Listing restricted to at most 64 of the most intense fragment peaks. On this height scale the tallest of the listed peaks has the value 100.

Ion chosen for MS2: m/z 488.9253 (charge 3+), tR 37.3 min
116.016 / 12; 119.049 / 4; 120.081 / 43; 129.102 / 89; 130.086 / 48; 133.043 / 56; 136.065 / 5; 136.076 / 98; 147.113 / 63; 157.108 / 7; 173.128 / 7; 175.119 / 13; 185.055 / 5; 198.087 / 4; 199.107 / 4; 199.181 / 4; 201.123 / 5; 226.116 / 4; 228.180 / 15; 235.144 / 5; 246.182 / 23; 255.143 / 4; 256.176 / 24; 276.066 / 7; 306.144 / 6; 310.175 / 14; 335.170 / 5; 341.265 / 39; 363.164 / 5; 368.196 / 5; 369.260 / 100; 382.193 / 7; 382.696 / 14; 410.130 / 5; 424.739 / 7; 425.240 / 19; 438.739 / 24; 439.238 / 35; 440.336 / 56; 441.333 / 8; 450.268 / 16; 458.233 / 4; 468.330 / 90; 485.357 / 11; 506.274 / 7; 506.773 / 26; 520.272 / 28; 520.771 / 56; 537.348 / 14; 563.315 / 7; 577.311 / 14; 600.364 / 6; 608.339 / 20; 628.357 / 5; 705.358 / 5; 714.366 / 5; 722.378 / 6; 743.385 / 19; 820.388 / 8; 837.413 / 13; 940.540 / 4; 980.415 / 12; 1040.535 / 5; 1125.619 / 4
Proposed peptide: RVIVC[Carbamidomethyl]DNGTGFVK
Assignment confidence: confident
Lower-ranked matches: none in contention
Elemental formula: C63H105N19O19S
Theoretical neutral mass: 1463.7555 Da
Explained intensity: 60%
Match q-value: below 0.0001
Observed mass: 1463.754 Da
What each peak is: 369.26 -> b3 | 468.33 -> b4 | 129.10 -> y1-H2O | 147.11 -> y1 | 440.34 -> a4 | 133.04 -> imm. C(cam) | 130.09 -> y1-NH3 | 120.08 -> b2-NH3^2 | 341.27 -> a3 | 256.18 -> b2 | 246.18 -> y2 | 608.34 -> y6 | 743.39 -> b6 | 450.27 -> y4 | 228.18 -> a2 | 837.41 -> y8 | 980.42 -> y9-NH3 | 820.39 -> y8-NH3 | 276.07 -> int C[Carbamidomethyl]D | 722.38 -> y7 | 600.36 -> a5 | 306.14 -> int TGF | 628.36 -> b5 | 705.36 -> y7-NH3 | 363.16 -> int GTGF

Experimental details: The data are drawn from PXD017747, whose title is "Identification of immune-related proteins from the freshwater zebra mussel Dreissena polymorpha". Organism of origin: Dreissena polymorpha. Protease: trypsin. Analysis was carried out on Q Exactive HF.